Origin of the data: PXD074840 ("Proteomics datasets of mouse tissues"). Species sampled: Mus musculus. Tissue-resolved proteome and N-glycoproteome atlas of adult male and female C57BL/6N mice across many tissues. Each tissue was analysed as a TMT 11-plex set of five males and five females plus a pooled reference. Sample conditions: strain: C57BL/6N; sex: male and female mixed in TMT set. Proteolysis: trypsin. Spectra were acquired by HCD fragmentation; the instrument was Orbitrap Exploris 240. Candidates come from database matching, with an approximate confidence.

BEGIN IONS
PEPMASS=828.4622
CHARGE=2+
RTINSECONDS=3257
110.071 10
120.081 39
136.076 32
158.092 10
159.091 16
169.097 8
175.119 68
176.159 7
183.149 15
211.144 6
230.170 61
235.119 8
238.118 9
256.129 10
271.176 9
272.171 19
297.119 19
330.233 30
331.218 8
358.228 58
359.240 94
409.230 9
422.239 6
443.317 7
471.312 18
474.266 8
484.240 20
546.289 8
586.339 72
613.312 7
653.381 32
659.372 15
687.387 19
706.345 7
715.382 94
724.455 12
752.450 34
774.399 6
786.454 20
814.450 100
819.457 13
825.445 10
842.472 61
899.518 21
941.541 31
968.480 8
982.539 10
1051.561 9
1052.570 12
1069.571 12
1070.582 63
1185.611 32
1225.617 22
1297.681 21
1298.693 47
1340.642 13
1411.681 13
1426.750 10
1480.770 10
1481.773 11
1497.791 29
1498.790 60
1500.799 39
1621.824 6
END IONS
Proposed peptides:
- (+229.16)-QLDEVPASIDALR, 99%
PTMs: a TMT 6/10/11-plex tag on the N-terminus
Mass error: +0.3 ppm
Share of listed intensity explained: 65%
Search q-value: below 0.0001
From protein: 2-Hydroxyacid oxidase 2 (Hao2, Q9NYQ2)
Residues: 252-264
Peak assignments:
m/z 175.119: y1 +R
m/z 359.240: y3 +AL
m/z 474.266: y4 +D
m/z 842.472: y8
m/z 941.541: y9 +V
m/z 1070.582: y10 +E
m/z 1185.611: y11 +D
m/z 1298.693: y12 +L
m/z 358.228: b1 +(+229.16)-Q
m/z 471.312: b2 +L
m/z 586.339: b3 +D
m/z 715.382: b4 +E
m/z 814.450: b5 +V
m/z 982.539: b7 +PA
m/z 1069.571: b8 +S
m/z 1297.681: b10 +ID
m/z 158.092: y1-NH3
m/z 271.176: y2-NH3
m/z 825.445: y8-NH3
m/z 1052.570: y10-H2O
m/z 1051.561: b8-H2O
m/z 330.233: a1
m/z 443.317: a2
m/z 687.387: a4
m/z 786.454: a5
m/z 819.457: precursor-H2O++
m/z 169.097: int. PA
m/z 238.118: int. PAS-H2O
m/z 256.129: int. PAS
m/z 484.240: int. PASID
m/z 230.170: tag ion